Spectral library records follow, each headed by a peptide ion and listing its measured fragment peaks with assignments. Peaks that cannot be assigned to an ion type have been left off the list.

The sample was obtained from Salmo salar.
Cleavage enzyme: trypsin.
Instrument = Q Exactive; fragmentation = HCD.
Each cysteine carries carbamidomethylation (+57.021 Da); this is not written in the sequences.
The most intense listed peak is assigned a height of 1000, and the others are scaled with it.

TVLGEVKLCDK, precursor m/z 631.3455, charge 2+
102.056: 49 (imm(E)) | 129.102: 1000 (y1-H2O) | 147.113: 57 (y1) | 173.128: 796 (a2) | 201.123: 362 (b2)
300.156: 58 (internal LGE) | 474.744: 57 (y8^2+) | 531.289: 179 (y9^2+) | 535.255: 70 (y4) | 663.343: 39 (y5)
948.486: 238 (y8) | 1061.567: 124 (y9)
Assignment confidence: 99%

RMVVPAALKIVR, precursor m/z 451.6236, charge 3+
104.053: 420 (imm(M)) | 175.119: 821 (y1) | 240.133: 116 (internal PAA) | 249.673: 113 (y4-NH3^2+) | 274.188: 139 (y2)
292.172: 184 (b5^2+) | 387.219: 127 (b3) | 387.270: 462 (y3) | 434.291: 132 (y8^2+) | 458.290: 201 (a4)
486.286: 1000 (b4) | 515.369: 813 (y4) | 628.451: 405 (y5) | 654.378: 464 (b6) | 697.414: 221 (a7)
699.490: 226 (y6) | 725.404: 555 (b7) | 770.529: 172 (y7)
Assignment confidence: 99%

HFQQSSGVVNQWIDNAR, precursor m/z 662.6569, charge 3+
159.092: 548 (imm(W)) | 175.119: 320 (y1) | 214.118: 66 (internal VN) | 243.110: 100 (internal NQ) | 246.154: 54 (y2)
257.140: 62 (a2) | 285.134: 257 (b2) | 343.174: 47 (y3-NH3) | 360.200: 639 (y3) | 377.665: 70 (b7-H2O^2+)
395.181: 185 (b3-H2O) | 475.225: 504 (y4) | 541.251: 220 (b4) | 588.310: 995 (y5) | 754.324: 114 (b7-H2O)
772.340: 491 (b7) | 774.389: 1000 (y6) | 843.409: 214 (a8) | 853.388: 69 (b8-H2O) | 871.405: 711 (b8)
885.412: 215 (y7-NH3) | 902.446: 215 (y7) | 970.475: 302 (b9) | 1016.491: 368 (y8) | 1115.566: 190 (y9)
Assignment confidence: 99%